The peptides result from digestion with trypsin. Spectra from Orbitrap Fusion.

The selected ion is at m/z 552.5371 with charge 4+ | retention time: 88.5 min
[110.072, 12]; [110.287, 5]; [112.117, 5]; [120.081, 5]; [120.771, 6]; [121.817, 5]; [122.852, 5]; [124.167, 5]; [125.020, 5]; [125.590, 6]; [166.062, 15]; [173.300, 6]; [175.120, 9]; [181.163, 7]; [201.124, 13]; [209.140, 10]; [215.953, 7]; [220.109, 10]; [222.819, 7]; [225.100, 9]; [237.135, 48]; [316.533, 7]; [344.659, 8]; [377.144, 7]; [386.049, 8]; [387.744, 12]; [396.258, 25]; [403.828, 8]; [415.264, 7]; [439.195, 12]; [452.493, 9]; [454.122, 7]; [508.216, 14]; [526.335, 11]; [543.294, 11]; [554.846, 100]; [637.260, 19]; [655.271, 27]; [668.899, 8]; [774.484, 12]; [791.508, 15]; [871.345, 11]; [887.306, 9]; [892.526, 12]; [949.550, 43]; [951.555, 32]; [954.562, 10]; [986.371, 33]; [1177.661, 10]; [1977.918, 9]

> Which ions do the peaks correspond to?
175.120 y1+ +R, 791.508 y4+ +PSK(+304.21), 396.258 y4++, 526.335 y6++ +FI, 554.846 y7++ +G, 668.899 y9++ +DI, 237.135 b2+ +VH, 439.195 b4+ +SD, 655.271 b6+ +SE, 871.345 b8+ +TD, 986.371 b9+ +D, 774.484 y4-NH3+, 387.744 y4-NH3++, 508.216 b5-H2O+, 637.260 b6-H2O+, 209.140 a2+, 225.100 int HS, 110.072 Imm-H, 120.081 Imm-F

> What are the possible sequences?
VHSDSETDDIGFIPSK(+304.21)R (99%)

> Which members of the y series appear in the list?
y1, y4, y6, y7 and y9.

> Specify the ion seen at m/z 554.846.
That's y7++ at m/z 554.846, in other words the last 7 residues (GFIPSKR), charge 2+.

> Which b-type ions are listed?
b2, b4, b6, b8 and b9.

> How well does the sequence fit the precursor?
Using the theoretical m/z of 552.5370, one obtains an error of +0.1 ppm.